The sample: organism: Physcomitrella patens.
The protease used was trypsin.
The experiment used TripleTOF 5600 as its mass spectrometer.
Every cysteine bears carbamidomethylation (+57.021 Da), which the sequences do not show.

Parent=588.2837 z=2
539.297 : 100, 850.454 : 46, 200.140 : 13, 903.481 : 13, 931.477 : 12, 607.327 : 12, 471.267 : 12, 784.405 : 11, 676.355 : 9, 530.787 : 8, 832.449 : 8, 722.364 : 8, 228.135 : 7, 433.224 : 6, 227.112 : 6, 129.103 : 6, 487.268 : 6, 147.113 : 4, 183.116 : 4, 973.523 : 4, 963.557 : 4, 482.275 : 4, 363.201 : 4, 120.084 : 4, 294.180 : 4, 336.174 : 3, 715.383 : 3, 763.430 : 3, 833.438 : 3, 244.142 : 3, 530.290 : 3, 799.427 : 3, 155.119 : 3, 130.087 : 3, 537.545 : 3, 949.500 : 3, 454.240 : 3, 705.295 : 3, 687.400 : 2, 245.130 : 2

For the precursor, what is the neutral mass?
Take the m/z, subtract 1.00728, multiply what remains by 2, and you get 1174.553 Da.

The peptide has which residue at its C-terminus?
Lysine, written K.

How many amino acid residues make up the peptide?
Residue count: 9.

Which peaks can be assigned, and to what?
  147.113 y1
  294.180 y2
  705.295 y5
  228.135 b2
  471.267 b4
  715.383 b6
  129.103 y1-H2O
  130.087 y1-NH3
  363.201 y3-H3PO4
  607.327 y5-H3PO4
  763.430 y6-H3PO4
  850.454 y7-H3PO4
  963.557 y8-H3PO4
  482.275 y8-H3PO4++
  454.240 b4-NH3
  784.405 b7-H3PO4
  931.477 b8-H3PO4
  200.140 a2
  539.297 precursor-H3PO4++
  244.142 internal SR
  245.130 internal PF

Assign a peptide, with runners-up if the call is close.
NLSRPFS(+79.97)FK
Match probability: 99%

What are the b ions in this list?
b2, b4 and b6.

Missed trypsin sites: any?
The peptide contains none.

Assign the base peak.
The peak at m/z 539.297 is precursor-H3PO4++: the whole peptide after loss of phosphoric acid.